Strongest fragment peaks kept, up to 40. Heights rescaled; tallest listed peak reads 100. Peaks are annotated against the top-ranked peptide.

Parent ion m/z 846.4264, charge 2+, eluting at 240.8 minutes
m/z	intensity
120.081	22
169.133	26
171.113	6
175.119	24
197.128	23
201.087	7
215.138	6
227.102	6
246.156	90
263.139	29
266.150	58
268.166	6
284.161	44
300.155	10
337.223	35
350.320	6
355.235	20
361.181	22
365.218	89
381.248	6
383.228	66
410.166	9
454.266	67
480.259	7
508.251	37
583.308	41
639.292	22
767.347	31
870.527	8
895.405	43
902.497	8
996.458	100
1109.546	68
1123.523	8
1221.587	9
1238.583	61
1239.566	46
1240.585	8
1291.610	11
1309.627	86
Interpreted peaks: 175.119 y1 +R | 246.156 y2 +A | 361.181 y3 +D | 508.251 y4 +F | 639.292 y5 +M | 767.347 y6 +Q | 895.405 y7 +Q | 996.458 y8 +T | 1109.546 y9 +L | 1238.583 y10 +E | 454.266 b4 | 583.308 b5 +E | 169.133 internal VP-CO | 197.128 internal VP | 215.138 internal LT | 227.102 internal PE | 120.081 Imm-F
Peptide matches:
1. (carb)-LTVPELTQQMFDAR	about even
2. (carb)-LTPVELTQQMFDAR	about even
The peaks leave doubt about the order of one residue pair.

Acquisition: Sample species: Homo sapiens. Recorded for this sample: material: peripheral blood mononuclear cell nuclear extract; treatment: none (nuclear proteome); extract: nuclear extract, FASP digest; method: label-free, SAX fractionation; fraction: SAX pH 8. MS/MS fragmentation: HCD.